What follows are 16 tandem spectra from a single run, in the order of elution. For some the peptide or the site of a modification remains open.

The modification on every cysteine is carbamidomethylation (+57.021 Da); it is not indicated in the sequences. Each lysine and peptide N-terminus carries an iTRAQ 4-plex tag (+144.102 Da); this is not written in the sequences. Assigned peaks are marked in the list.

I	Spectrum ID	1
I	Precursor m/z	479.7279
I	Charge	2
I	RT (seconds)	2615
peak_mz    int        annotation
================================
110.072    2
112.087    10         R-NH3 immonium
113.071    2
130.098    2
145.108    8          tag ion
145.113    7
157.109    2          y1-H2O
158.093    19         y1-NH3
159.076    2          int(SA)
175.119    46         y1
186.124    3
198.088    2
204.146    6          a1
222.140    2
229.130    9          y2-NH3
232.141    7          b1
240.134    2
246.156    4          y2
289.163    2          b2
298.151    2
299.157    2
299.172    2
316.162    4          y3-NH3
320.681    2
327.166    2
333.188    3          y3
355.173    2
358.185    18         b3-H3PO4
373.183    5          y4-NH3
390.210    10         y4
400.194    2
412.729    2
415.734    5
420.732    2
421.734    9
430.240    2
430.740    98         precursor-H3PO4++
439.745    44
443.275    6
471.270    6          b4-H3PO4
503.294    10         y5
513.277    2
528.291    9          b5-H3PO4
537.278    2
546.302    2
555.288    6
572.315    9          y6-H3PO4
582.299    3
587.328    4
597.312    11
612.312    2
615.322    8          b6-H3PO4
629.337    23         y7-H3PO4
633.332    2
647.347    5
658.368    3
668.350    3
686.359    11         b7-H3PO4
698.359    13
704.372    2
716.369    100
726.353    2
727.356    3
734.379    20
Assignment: SGS[Phospho]LGSAR (99%)
Monoisotopic mass: 957.4403 Da
Backbone bonds with an ion: 7 of 7
Organism: Mus musculus

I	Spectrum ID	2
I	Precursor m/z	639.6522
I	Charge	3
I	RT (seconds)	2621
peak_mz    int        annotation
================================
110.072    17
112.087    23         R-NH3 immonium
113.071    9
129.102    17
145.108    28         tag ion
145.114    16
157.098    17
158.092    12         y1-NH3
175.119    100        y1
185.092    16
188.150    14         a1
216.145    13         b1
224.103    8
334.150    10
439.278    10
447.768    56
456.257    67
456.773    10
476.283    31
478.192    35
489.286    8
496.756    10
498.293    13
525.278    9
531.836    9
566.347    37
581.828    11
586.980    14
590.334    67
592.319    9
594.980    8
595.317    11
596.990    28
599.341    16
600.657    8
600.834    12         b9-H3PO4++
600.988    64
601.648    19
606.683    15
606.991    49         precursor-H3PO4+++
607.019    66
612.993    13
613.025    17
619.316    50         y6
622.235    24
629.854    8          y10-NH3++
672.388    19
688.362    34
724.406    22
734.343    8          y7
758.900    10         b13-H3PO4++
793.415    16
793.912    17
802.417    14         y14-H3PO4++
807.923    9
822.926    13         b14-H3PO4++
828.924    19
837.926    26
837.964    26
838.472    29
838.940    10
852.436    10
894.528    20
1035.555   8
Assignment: AS[Phospho]SGDRLKDTGSAQR (55%); alternatively ASS[Phospho]GDRLKDTGSAQR (35%)
Positional isomers that this scan does not fully resolve.
Organism: Mus musculus

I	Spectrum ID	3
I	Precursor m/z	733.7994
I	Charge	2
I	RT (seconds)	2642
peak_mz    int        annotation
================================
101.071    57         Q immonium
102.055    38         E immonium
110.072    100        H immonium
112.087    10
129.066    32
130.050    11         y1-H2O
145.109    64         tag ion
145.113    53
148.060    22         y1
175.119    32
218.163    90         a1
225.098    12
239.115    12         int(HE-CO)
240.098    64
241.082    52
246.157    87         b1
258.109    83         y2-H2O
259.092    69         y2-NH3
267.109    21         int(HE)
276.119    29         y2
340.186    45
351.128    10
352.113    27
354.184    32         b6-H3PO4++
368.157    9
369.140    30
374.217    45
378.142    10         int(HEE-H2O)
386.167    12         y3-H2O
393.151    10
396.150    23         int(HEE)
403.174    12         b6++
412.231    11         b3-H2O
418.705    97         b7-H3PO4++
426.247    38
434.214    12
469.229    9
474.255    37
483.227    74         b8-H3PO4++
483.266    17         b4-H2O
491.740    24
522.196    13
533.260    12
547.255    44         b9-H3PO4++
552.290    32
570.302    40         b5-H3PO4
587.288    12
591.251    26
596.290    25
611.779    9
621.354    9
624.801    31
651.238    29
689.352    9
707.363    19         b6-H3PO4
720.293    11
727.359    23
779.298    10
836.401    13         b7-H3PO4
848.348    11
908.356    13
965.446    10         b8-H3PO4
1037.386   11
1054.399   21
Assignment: TPSAS[Phospho]HEEQQE (90%)
Monoisotopic mass: 1465.5844 Da
Backbone bonds with an ion: 4 of 10

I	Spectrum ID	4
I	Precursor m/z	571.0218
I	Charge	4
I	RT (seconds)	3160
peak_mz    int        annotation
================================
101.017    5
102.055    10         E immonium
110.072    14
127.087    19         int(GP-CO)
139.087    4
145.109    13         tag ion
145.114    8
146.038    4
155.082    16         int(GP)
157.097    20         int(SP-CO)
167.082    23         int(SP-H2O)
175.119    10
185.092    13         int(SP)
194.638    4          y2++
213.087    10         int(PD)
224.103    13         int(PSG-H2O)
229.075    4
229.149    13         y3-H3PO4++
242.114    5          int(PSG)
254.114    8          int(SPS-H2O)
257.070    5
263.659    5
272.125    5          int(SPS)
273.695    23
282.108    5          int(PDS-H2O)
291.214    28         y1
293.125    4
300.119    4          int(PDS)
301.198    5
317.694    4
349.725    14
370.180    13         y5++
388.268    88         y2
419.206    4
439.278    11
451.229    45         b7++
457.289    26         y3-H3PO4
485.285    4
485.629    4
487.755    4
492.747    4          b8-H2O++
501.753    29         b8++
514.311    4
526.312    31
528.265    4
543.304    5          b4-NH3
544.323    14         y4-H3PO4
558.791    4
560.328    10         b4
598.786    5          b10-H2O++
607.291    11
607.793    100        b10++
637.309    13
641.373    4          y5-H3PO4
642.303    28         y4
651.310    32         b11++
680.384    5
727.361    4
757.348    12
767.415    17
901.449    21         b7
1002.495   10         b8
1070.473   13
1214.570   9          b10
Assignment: TASRPEDTPDSPSGPSS[Phospho]PK (99%)
Monoisotopic mass: 2280.0515 Da
Backbone bonds with an ion: 9 of 18
Organism: Mus musculus

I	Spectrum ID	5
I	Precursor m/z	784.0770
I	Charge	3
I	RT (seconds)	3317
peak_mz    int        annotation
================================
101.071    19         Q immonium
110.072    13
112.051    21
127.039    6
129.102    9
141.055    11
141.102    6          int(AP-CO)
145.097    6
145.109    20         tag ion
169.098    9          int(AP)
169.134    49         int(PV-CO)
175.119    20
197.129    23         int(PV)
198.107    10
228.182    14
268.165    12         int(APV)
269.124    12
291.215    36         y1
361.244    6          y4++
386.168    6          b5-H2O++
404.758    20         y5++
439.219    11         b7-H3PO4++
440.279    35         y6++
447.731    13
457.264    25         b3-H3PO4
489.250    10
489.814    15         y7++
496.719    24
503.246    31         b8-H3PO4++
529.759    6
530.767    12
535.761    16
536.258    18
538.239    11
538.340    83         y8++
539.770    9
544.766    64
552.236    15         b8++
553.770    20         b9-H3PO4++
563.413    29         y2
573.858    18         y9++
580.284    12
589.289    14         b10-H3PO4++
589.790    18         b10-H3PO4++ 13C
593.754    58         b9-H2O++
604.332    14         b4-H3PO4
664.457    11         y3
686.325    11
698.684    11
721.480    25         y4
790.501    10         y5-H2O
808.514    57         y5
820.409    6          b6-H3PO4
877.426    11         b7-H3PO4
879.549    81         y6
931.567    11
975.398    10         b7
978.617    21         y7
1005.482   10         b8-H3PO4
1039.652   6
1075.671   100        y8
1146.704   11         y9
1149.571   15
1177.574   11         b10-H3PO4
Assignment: RSS[Phospho]FSEGQTAPVASGTKK (45%); alternatively RS[Phospho]SFSEGQTAPVASGTKK (35%); alternatively RSSFS[Phospho]EGQTAPVASGTKK (15%)
Positional isomers that this scan does not fully resolve.
Organism: Mus musculus

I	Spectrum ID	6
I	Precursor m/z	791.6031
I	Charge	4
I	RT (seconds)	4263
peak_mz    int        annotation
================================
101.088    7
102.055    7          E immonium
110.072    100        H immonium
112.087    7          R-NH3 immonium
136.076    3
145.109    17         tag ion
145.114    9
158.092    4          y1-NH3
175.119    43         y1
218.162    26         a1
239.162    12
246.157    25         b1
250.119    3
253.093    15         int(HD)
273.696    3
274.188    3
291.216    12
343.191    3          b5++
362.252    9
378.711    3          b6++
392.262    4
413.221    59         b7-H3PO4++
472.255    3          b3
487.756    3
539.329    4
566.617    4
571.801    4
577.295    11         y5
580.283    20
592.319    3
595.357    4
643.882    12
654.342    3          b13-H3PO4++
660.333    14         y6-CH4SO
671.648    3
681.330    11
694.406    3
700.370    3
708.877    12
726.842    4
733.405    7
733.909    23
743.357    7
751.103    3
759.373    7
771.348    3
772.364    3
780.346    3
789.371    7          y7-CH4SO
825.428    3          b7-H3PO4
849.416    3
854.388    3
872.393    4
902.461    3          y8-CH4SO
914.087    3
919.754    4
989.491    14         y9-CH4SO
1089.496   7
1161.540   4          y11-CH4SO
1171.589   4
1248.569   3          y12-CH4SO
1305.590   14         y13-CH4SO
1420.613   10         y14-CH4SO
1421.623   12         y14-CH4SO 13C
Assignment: TPEGRAS[Phospho]PALGSGHHDGSGDSLEM[Oxidation]SSLDR (90%)
Monoisotopic mass: 3162.3795 Da
Backbone bonds with an ion: 6 of 28

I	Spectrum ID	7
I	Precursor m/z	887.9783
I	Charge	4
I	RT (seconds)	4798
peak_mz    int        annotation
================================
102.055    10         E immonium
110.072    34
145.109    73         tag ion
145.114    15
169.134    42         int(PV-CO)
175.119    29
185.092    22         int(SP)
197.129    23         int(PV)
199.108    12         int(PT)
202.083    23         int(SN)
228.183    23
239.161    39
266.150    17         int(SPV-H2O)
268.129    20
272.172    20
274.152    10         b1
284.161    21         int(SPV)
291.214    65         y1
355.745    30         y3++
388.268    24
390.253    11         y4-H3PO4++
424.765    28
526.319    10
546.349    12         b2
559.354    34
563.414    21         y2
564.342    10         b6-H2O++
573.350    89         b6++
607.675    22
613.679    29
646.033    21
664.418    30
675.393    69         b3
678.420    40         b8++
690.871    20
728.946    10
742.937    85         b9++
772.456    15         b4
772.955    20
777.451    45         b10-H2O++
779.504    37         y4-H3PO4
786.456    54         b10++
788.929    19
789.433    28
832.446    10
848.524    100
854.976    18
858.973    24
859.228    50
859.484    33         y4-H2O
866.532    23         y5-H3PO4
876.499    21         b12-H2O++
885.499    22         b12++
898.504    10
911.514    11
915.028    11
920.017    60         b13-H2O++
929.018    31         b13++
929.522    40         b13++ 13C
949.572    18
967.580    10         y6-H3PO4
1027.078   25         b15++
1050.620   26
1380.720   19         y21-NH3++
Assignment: EKEPTKPLESPTSPVSNETTSS[Phospho]FKK (95%)
Monoisotopic mass: 3547.8632 Da
Backbone bonds with an ion: 14 of 24
Organism: Mus musculus

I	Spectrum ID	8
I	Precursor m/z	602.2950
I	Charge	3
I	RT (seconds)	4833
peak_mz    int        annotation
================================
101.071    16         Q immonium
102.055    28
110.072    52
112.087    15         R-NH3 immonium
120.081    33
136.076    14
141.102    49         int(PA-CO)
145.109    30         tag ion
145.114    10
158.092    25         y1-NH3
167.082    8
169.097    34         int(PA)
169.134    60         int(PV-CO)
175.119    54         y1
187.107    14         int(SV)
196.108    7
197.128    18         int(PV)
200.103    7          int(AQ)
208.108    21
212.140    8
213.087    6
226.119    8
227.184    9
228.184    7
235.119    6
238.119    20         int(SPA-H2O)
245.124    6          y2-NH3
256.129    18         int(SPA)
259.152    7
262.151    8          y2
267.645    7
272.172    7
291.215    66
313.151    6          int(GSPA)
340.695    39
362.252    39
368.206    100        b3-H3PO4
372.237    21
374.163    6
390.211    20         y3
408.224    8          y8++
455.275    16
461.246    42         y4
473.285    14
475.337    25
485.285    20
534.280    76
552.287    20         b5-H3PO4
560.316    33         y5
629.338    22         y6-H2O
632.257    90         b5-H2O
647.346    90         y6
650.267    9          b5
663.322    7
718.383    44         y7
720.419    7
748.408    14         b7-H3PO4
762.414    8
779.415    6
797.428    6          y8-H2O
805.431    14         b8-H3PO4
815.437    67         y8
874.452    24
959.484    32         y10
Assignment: GPS[Phospho]PSPVGSPASVAQSR (98%)
Monoisotopic mass: 1803.8638 Da
Backbone bonds with an ion: 10 of 16
Organism: Mus musculus

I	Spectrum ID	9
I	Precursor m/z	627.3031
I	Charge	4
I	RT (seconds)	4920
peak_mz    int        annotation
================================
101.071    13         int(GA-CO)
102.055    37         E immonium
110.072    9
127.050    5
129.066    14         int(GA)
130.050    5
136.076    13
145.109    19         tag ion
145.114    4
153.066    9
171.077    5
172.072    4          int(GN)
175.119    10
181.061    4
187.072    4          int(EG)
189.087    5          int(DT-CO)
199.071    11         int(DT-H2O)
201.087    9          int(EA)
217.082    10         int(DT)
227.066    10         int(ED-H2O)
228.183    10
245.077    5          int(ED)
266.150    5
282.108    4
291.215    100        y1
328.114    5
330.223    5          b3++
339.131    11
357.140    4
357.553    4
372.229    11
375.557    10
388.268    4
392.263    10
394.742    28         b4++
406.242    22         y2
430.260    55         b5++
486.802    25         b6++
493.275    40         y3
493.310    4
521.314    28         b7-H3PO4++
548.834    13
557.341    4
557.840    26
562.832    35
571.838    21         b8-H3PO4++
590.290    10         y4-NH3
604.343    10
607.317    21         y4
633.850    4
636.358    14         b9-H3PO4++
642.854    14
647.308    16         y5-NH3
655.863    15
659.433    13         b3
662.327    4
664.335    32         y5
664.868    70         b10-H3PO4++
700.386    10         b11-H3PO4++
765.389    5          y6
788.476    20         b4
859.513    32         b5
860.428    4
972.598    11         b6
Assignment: KLEEALS[Phospho]TEGAEDTGNSDK (95%); alternatively KLEEALST[Phospho]EGAEDTGNSDK (5%)
Positional isomers that this scan does not fully resolve.
Monoisotopic mass: 2505.1849 Da
Backbone bonds with an ion: 10 of 18
Organism: Mus musculus

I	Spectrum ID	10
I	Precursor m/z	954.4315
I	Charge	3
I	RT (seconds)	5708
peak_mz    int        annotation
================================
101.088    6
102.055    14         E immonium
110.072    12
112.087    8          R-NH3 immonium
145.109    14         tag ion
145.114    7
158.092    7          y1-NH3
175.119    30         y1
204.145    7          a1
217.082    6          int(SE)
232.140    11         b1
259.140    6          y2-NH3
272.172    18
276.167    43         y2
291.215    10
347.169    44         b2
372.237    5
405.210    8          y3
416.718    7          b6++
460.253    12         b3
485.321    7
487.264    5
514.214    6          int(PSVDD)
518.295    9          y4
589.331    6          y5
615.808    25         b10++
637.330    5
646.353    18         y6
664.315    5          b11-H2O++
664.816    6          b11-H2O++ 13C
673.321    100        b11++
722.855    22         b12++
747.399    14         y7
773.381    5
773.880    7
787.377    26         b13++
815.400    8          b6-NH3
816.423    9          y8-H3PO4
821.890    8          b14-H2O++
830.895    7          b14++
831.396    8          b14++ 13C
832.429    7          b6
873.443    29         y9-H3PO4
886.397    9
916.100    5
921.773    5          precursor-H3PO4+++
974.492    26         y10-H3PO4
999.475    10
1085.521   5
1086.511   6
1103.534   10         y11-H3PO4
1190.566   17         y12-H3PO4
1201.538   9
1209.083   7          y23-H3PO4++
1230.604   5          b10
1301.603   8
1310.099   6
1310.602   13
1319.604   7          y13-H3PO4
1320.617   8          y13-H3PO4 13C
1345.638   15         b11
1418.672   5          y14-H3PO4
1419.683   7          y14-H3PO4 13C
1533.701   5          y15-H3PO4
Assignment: SDISERPSVDDVESETGS[Phospho]TGALETR (95%)
Monoisotopic mass: 2860.2733 Da
Backbone bonds with an ion: 16 of 24

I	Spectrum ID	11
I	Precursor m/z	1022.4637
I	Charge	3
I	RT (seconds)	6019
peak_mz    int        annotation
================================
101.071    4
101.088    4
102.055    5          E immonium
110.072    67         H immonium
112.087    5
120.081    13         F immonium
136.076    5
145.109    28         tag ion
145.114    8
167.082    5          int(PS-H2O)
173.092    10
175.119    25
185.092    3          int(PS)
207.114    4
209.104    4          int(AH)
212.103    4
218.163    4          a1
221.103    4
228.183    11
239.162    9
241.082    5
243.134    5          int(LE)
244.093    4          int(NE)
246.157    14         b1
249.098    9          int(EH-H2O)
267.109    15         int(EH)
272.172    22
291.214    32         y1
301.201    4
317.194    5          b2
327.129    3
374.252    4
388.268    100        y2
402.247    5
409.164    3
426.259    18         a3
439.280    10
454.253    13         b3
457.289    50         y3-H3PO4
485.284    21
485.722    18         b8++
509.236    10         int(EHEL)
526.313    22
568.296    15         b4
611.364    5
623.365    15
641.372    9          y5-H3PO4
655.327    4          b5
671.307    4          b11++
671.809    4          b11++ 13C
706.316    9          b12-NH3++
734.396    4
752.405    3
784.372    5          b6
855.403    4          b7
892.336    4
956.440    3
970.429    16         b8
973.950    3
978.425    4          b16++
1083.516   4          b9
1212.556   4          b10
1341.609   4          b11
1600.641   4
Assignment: TAHNSEADLEESFNEHELEPSS[Phospho]PK (95%)
Monoisotopic mass: 3064.3543 Da
Backbone bonds with an ion: 14 of 23
Organism: Mus musculus

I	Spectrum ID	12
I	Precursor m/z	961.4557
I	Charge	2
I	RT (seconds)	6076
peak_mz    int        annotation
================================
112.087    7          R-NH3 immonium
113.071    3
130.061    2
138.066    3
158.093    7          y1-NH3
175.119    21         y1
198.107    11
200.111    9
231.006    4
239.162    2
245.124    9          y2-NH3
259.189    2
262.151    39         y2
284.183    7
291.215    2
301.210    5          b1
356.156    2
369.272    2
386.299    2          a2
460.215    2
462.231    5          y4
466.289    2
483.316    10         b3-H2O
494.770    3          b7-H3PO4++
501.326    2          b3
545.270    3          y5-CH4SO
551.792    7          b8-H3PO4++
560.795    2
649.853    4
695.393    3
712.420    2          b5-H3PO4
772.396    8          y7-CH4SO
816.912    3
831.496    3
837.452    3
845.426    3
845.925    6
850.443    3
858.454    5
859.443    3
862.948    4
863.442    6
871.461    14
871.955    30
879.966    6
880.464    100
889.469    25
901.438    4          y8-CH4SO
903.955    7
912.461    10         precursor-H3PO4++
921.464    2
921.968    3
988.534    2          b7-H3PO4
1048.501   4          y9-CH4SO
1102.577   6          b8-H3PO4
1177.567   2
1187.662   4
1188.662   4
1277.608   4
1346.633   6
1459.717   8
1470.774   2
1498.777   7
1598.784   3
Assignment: RLST[Phospho]QFENLM[Oxidation]AESR (70%); alternatively RLS[Phospho]TQFENLM[Oxidation]AESR (25%)
Positional isomers that this scan does not fully resolve.
Organism: Mus musculus

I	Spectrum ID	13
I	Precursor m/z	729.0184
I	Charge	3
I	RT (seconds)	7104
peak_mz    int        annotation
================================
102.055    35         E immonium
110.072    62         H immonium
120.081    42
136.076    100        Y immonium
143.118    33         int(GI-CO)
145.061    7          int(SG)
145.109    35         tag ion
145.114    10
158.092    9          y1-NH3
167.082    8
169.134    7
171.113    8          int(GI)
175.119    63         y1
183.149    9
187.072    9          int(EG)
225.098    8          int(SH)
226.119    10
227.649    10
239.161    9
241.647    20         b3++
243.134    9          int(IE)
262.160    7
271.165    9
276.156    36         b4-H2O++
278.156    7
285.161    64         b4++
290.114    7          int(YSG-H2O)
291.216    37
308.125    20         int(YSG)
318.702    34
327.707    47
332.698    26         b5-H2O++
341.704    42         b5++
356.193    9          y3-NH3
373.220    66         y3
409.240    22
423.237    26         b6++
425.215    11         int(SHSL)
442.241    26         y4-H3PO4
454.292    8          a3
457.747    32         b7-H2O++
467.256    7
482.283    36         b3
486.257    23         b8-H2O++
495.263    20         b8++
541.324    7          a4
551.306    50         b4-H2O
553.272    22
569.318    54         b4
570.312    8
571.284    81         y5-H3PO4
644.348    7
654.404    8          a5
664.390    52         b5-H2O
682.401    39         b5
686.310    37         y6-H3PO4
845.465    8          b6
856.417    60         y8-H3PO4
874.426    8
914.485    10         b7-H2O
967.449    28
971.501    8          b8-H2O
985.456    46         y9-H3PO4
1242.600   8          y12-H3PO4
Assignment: ISHSLYSGIEGLDES[Phospho]PTR (99%)
Monoisotopic mass: 2184.0222 Da
Backbone bonds with an ion: 7 of 17
Organism: Mus musculus

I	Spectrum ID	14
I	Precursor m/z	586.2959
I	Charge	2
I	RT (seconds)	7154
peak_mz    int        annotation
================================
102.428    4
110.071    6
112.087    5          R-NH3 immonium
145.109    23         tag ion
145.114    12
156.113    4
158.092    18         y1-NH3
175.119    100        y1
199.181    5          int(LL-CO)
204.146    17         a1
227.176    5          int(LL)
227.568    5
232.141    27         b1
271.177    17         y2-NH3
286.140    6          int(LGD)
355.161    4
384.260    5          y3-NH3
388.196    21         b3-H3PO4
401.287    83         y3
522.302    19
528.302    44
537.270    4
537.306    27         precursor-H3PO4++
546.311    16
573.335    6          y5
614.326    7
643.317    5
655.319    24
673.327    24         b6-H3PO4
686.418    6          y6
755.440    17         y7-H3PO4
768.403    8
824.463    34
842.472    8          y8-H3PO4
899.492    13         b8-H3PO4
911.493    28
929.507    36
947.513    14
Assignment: SSS[Phospho]LGDLLR (90%); alternatively SS[Phospho]SLGDLLR (5%)
Positional isomers that this scan does not fully resolve.
Monoisotopic mass: 1170.5768 Da
Backbone bonds with an ion: 5 of 8
Organism: Mus musculus

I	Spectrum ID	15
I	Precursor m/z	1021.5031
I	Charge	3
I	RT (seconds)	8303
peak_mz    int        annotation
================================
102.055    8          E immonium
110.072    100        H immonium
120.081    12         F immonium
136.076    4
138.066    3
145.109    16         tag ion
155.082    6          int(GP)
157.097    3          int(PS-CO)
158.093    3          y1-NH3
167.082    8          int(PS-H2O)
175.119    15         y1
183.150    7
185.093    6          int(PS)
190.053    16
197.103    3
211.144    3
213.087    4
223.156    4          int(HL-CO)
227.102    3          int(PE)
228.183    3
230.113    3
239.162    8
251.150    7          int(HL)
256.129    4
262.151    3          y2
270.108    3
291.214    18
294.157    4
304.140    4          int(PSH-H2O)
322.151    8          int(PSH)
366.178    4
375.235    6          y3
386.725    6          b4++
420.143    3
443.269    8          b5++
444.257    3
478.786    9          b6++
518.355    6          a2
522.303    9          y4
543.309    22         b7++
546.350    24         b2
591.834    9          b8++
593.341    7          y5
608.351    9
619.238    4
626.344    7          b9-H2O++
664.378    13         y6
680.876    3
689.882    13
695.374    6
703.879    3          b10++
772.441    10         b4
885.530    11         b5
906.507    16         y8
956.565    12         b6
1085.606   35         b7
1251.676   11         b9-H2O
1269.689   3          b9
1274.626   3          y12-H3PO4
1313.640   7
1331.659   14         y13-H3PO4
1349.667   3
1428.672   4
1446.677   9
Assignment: EKPELAEPSHLNGPSS[Phospho]DLEAAFLSR (50%); alternatively EKPELAEPSHLNGPS[Phospho]SDLEAAFLSR (40%); alternatively EKPELAEPS[Phospho]HLNGPSSDLEAAFLSR (5%)
Positional isomers that this scan does not fully resolve.
Organism: Mus musculus

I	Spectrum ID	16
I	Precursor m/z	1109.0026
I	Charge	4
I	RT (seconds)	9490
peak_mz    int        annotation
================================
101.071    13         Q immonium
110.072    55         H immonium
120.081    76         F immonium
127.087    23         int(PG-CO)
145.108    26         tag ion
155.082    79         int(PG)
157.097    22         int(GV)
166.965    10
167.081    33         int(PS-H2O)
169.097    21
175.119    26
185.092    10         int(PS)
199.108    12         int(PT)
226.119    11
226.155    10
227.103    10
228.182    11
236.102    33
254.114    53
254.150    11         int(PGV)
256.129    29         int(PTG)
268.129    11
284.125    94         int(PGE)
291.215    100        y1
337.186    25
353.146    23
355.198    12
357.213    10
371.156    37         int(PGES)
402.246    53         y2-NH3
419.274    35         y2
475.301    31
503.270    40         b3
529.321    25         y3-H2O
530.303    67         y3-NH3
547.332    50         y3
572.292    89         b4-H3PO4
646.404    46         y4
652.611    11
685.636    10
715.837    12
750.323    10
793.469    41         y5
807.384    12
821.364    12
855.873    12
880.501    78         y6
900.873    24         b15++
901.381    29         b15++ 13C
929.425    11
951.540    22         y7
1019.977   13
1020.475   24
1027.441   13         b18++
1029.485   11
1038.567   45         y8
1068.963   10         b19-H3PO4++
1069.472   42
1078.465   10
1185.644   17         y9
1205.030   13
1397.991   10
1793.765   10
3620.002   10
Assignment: SRDS[Phospho]PTGSSGSFHLCPGVT[Phospho]PSSIVPGESCFSASFVQQK (35%); alternatively SRDSPTGSSGS[Phospho]FHLCPGVT[Phospho]PSSIVPGESCFSASFVQQK (10%); alternatively SRDSPTGSS[Phospho]GSFHLCPGVT[Phospho]PSSIVPGESCFSASFVQQK (5%); alternatively SRDSPTGS[Phospho]SGSFHLCPGVT[Phospho]PSSIVPGESCFSASFVQQK (5%)
Positional isomers that this scan does not fully resolve.

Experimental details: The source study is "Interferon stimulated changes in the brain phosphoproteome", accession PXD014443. Species of origin: Mus musculus. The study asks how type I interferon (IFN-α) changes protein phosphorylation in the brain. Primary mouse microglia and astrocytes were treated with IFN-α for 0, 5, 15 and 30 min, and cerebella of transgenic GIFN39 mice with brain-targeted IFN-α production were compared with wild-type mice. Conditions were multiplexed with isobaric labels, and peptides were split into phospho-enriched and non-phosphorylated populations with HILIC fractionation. Sample details: material: primary astrocytes; extract: singly phosphorylated peptides; fraction: 2. Proteins were digested with trypsin. The mass spectrometer was Q Exactive.